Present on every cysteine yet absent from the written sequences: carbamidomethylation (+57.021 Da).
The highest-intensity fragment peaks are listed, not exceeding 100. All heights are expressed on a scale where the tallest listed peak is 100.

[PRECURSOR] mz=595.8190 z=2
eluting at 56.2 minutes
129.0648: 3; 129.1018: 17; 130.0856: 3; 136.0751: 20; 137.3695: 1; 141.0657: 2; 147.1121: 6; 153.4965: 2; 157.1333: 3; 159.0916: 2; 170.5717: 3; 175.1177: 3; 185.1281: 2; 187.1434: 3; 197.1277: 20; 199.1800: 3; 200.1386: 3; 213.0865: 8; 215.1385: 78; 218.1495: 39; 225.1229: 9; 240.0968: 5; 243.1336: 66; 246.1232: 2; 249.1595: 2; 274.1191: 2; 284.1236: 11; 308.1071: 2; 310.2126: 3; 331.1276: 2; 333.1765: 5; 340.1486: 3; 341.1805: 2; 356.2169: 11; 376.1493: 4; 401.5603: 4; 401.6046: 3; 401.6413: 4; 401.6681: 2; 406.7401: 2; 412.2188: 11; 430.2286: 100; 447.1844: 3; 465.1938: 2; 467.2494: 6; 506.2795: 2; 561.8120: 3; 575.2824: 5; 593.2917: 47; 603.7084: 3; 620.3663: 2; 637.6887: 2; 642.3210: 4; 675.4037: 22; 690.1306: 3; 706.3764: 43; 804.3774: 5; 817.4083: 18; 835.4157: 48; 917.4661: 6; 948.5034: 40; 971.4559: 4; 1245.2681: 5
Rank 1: ELLELYPDAK
Match probability: 99%
Mods: none
Chemical formula: C55H87N11O18
Precursor error: +0.3 ppm
Bonds covered: 8 of 9
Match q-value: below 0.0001
Species: Schistosoma mansoni
Residues the ladder does not order: E1-L2
Fragment annotation:
y1 +K	147.1121
y2 +A	218.1495
y3 +D	333.1765
y4 +P	430.2286
y5 +Y	593.2917
y6 +L	706.3764
y7 +E	835.4157
y8 +L	948.5034
b2 +EL	243.1336
b3 +L	356.2169
y1-H2O	129.1018
y1-NH3	130.0856
y2-H2O	200.1386
y4-H2O	412.2188
y5-H2O	575.2824
y7-H2O	817.4083
b2-H2O	225.1229
b4-H2O	467.2494
a2	215.1385
int. PD	213.0865
int. PDA	284.1236
int. YPD	376.1493
int. YPDA	447.1844
imm Y	136.0751

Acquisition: Species sampled: Schistosoma mansoni. Reanalysis of shotgun proteomics data from dissected esophageal fragments of adult Schistosoma mansoni worms, aimed at characterising esophageal gland proteins (such as MEG proteins) as potential vaccine antigens. The original design compared esophageal fragments with the posterior male body as a reference proteome. Experimental condition: material: esophageal fragment of adult worm; time: adult, 45 days after mouse infection. Peptides were produced with trypsin as the protease. Instrument: Q Exactive HF.